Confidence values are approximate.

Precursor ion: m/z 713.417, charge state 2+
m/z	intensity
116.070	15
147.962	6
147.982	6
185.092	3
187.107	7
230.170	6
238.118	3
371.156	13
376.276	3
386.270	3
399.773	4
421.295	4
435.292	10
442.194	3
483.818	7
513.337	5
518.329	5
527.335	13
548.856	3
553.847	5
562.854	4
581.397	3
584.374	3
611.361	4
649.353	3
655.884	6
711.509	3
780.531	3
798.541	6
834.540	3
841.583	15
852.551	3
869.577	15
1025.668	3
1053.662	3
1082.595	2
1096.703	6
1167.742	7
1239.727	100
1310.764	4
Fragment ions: y1 = 116.070, internal PS = 185.092, y2 = 187.107, tag ion = 230.170, internal PSAD = 371.156, b1 = 386.270, b6 2+ = 435.292, y5-H2O = 442.194, b7 2+ = 483.818, b8-H2O 2+ = 518.329, b8 2+ = 527.335, b9-H2O 2+ = 553.847, b9 2+ = 562.854, b3-NH3 = 581.397, b10-H2O 2+ = 611.361, b11 2+ = 655.884, b4 = 711.509, b5-H2O = 780.531, b5 = 798.541, a6 = 841.583, b6-NH3 = 852.551, b6 = 869.577, a8 = 1025.668, b8 = 1053.662, b10 = 1239.727, b11 = 1310.764
Possible identities:
* [+229.1629]-RVIISAPSADAP, 99%
Molecular formula: C60[13C]4H109N16[15N]O19; Backbone bonds with an ion: 9 of 11; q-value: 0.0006; Precursor neutral mass: 1424.819 Da; Order taken from the database: V2-I4

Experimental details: The sample under study is from Canis lupus familiaris. The sample: strain: MDCK-II. Proteins were proteolysed with trypsin. MS/MS acquired on Orbitrap Fusion Lumos.